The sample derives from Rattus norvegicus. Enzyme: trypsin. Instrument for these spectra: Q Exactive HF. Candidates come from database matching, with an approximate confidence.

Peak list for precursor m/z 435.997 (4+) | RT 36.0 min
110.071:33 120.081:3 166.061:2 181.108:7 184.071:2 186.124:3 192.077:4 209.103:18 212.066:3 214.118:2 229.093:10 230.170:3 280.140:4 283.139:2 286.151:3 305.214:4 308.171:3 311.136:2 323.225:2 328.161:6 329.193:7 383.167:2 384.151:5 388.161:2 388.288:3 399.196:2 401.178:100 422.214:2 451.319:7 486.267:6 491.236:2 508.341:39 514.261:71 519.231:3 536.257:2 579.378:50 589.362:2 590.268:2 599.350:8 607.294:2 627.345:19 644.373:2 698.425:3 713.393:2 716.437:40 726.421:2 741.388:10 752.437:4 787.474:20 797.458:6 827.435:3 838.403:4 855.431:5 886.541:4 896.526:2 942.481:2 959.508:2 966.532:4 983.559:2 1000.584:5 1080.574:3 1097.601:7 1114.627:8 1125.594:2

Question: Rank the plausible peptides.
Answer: REDLLNNVAHAGK[+304.2071] (prob. 99%)

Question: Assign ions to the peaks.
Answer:
451.319: y1
508.341: y2
579.378: y3
716.437: y4
787.474: y5
886.541: y6
1000.584: y7
1114.627: y8
286.151: b2
401.178: b3
514.261: b4
627.345: b5
741.388: b6
855.431: b7
698.425: y4-H2O
983.559: y7-NH3
1097.601: y8-NH3
383.167: b3-H2O
384.151: b3-NH3
838.403: b7-NH3
486.267: a4
599.350: a5
713.393: a6
827.435: a7
181.108: internal AH-CO
186.124: internal NV-CO
209.103: internal AH
214.118: internal NV
229.093: internal NN
280.140: internal AHA
308.171: internal VAH
328.161: internal NNV
399.196: internal NNVA
422.214: internal NVAH
110.071: Imm-H
305.214: intact tag